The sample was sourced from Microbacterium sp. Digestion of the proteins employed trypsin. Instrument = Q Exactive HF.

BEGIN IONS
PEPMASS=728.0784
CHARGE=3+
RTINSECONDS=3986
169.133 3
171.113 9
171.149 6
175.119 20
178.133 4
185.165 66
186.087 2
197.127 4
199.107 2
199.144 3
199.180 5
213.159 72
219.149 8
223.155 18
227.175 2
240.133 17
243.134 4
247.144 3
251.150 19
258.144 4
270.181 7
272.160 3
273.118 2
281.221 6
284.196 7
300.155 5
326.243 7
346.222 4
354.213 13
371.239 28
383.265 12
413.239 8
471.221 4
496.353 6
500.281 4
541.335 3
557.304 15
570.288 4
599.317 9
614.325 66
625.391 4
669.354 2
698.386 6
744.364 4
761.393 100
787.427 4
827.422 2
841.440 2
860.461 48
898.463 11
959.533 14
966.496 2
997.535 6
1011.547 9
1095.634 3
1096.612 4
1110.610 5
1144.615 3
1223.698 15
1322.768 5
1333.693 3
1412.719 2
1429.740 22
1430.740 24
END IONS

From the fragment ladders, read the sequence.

In neutral form, the 3+ precursor at m/z 728.0784 has a mass of 2181.213 Da.

Start at 19.018 (water plus a proton) and follow the y series from the C-terminus:
y1 175.119: +156.101 = R
y3 371.239: +196.120 = a gap that may be P + V (this step gives no order)
y4 500.281: +129.042 = E
y5 557.304: +57.023 = G
y6 614.325: +57.021 = G
y7 761.393: +147.068 = F
y8 860.461: +99.068 = V
y9 959.533: +99.072 = V
y11 1144.615: +185.082 = a gap that may be A + N, or G + Q (this step gives no order)
y(n) 1429.740: +285.125 = a gap that may be E + R (this step gives no order)
What is left from the last y ion to MH+: 752.48 = a gap, left open

Beginning at a proton (1.007), read the b ions from the N-terminus:
b2 213.159: +212.152 = a gap that may be L/I + V (this step gives no order)
b3 326.243: +113.084 = L/I
b4 383.265: +57.022 = G
b5 496.353: +113.088 = L/I
b6 625.391: +129.038 = E
b(n) 1095.634: +470.243 = a gap, left open
b(n) 1223.698: +128.064 = Q
b(n) 1322.768: +99.070 = V

From b 625.391, y 1429.740 and the neutral mass: 128.10 = K
From b 1095.634, y 1144.615 and the neutral mass: 57.02 = G

Together the steps give <gap 212.152>LGLEK<gap 285.125>GQVVFGGE<gap 196.120>R, with each open stretch written as its mass. L stands for leucine or isoleucine, which have the same mass.

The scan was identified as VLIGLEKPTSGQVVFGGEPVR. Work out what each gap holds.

- VL: calculated 212.152, observed 212.152
- PTS: calculated 285.132, observed 285.125
- PV: calculated 196.121, observed 196.120
The peptide's calculated mass is 2181.216 Da.

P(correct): 99%
Fragment ions:
int PV-28 169.13
int IG 171.11
int VV-28 171.15
y1 175.12
a2 185.17
int GQ 186.09
int PV 197.13
int PT 199.11
int VV 199.14
int LI-28 199.18
b2 213.16
int VF-28 219.15
int LI 227.18
int EK-18 240.13
int LE 243.13
int VF 247.14
int EK 258.14
int SGQ 273.12
int LIG 284.20
int GLE 300.16
b3 326.24
y3-17 354.21
y3 371.24
b4 383.27
int IGLE 413.24
int PTSGQ 471.22
b5 496.35
y4 500.28
y5 557.30
int PTSGQV 570.29
y6 614.33
b6 625.39
y7-17 744.36
y7 761.39
y8 860.46
y9 959.53
b11 1095.63
y11 1144.62
b12 1223.70
b13 1322.77
y14-17 1412.72
y14 1429.74
y14 isotope 1430.74